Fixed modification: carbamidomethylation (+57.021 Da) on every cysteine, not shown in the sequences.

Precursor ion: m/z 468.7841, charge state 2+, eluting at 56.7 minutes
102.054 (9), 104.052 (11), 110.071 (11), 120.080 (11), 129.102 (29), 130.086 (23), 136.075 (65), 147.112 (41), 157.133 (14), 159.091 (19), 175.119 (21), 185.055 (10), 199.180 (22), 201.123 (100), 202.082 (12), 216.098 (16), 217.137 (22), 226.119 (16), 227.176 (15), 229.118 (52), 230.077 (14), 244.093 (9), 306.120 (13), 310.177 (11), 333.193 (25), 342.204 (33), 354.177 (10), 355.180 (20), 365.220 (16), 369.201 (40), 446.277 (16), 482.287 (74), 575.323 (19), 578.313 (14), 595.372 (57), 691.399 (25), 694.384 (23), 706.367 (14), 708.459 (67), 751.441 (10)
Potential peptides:
1) DILLIGHR, 99%
PTMs: none
Formula: C42H73N13O11
Precursor mass error: -1.7 ppm
Intensity explained: 48%
Bond coverage: 5 of 7
Protein: Cytoplasmic phosphatidylinositol transfer protein 1 (PITPNC1, Q9UKF7)
Position in protein: 210-217
Species: Homo sapiens
Precursor neutral mass: 935.554 Da
Order not shown by the fragments: D1-I2, G6-H7
Matched peaks: 201.123 is a2 | 482.287 is y4 | 708.459 is y6 | 595.372 is y5 | 229.118 is b2 | 369.201 is y3 | 342.204 is b3 | 199.180 is internal-IL-28 | 175.119 is y1 | 227.176 is internal-IL | 110.071 is H immonium

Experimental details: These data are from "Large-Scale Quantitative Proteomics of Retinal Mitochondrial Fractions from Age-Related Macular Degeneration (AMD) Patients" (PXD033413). The analysed material came from Homo sapiens. Digestion of the proteins employed trypsin. Mass spectrometer: Orbitrap Fusion Lumos.